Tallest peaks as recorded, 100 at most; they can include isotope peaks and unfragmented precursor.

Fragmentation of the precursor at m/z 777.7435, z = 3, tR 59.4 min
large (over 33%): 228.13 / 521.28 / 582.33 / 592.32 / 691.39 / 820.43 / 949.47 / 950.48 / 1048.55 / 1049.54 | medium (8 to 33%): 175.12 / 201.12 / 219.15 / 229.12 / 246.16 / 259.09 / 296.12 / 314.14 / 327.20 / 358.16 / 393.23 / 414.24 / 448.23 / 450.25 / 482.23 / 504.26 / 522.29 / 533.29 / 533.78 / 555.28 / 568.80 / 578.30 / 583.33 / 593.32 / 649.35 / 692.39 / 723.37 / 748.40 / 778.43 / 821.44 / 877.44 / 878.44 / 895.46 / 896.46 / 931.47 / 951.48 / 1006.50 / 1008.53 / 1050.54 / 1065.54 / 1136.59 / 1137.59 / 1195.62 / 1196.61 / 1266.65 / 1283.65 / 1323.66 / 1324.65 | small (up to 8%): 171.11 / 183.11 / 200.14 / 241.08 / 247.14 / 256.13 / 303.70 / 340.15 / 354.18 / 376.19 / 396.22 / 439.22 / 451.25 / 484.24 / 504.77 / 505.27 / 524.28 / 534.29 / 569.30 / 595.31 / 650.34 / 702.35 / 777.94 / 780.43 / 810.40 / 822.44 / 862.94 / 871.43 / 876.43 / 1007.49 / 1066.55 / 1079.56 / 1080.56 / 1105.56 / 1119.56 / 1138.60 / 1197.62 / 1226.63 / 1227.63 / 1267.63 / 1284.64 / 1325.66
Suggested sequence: (+57.02)-LGVSPAPTDLGAFVEEVAQFAR - more likely than not, 80%; anything else - less likely, 20%
Neutral mass: 2330.209 Da
Ions assigned: [(171.11, "b1"), (175.12, "y1"), (200.14, "a2"), (201.12, "int(DL-CO)"), (219.15, "int(FV-CO)"), (228.13, "b2"), (229.12, "int(DL)"), (241.08, "int(EE-H2O)"), (246.16, "y2"), (247.14, "int(FV)"), (256.13, "int(SPA)"), (259.09, "int(EE)"), (296.12, "int(PTD-H2O)"), (314.14, "int(PTD)"), (327.20, "b3"), (340.15, "int(VEE-H2O)"), (358.16, "int(VEE)"), (376.19, "y3-NH3"), (393.23, "y3"), (396.22, "b4-H2O"), (414.24, "b4"), (482.23, "int(PAPTD)"), (484.24, "int(PTDLG)"), (504.26, "y4-NH3"), (521.28, "y4"), (522.29, "y4 13C"), (555.28, "int(PTDLGA)"), (582.33, "b6"), (583.33, "b6 13C"), (592.32, "y5"), (593.32, "y5 13C"), (595.31, "int(PAPTDL)"), (691.39, "y6"), (692.39, "y6 13C"), (780.43, "b8"), (820.43, "y7"), (821.44, "y7 13C"), (822.44, "y7 13C2"), (877.44, "b9-H2O"), (895.46, "b9"), (896.46, "b9 13C"), (931.47, "y8-H2O"), (949.47, "y8"), (950.48, "y8 13C"), (951.48, "y8 13C2"), (1008.53, "b10"), (1048.55, "y9"), (1049.54, "y9 13C"), (1050.54, "y9 13C2"), (1065.54, "b11"), (1066.55, "b11 13C"), (1136.59, "b12"), (1137.59, "b12 13C"), (1138.60, "b12 13C2"), (1195.62, "y10"), (1266.65, "y11"), (1283.65, "b13"), (1323.66, "y12"), (1324.65, "y12 13C"), (1325.66, "y12 13C2")]

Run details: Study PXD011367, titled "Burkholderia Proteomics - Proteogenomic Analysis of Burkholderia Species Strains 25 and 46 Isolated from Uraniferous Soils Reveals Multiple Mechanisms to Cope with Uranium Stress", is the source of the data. Sample species: Burkholderia sp. H5.7(2011). Two Burkholderia strains isolated from uranium-contaminated soil were grown in microcosms with or without uranyl nitrate to study how they cope with uranium stress. Cell proteomes from treated and untreated cultures at day 1, the time of maximum uranium depletion, were compared by label-free shotgun proteomics alongside genome sequencing. Experimental condition: strain: SRS-46; genome: SAMN08567954; material: cells; treatment: untreated (no uranium); dose: 0 µM uranium; time: 1 day; medium: 4 M medium with 0.04% yeast extract. Protein digestion was performed with trypsin. The data come from Q Exactive.